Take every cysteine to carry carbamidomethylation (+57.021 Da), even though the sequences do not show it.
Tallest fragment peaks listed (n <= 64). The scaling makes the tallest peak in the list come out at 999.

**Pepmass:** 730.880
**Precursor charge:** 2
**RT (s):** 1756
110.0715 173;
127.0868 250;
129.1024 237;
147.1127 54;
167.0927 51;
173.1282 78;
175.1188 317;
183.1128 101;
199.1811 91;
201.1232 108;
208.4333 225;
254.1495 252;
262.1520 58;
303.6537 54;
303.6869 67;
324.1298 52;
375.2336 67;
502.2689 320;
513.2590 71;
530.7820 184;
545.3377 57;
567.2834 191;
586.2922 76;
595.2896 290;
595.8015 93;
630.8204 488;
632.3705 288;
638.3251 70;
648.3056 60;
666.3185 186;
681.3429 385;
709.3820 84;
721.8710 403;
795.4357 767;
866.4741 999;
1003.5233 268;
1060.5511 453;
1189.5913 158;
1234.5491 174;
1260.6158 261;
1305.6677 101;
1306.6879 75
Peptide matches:
1. IAAEGHSYSAVLSR - 0.90
PTMs: none
Calculated mass: 1459.7419 Da
Cleavages seen: 6 of 13
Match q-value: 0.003
Observed mass: 1459.745 Da
Matched peaks: 110.0715 is immonium H, 175.1188 is y1, 262.1520 is y2, 324.1298 is internal EGH, 375.2336 is y3, 545.3377 is y5, 632.3705 is y6, 638.3251 is a7, 648.3056 is b7-H2O, 666.3185 is b7, 721.8710 is precursor-H2O 2+, 795.4357 is y7

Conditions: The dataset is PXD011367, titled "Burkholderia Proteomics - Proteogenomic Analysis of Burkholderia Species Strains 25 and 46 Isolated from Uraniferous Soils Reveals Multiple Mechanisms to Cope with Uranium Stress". Organism(s): Burkholderia sp. H5.7(2011). Experimental condition: strain: SRS-46; genome: SAMN08567954; material: cells; treatment: uranyl nitrate; dose: 1000 µM uranium; time: 1 day; medium: 4 M medium with 0.04% yeast extract. The proteins were cleaved with trypsin. Mass spectrometer used: Q Exactive.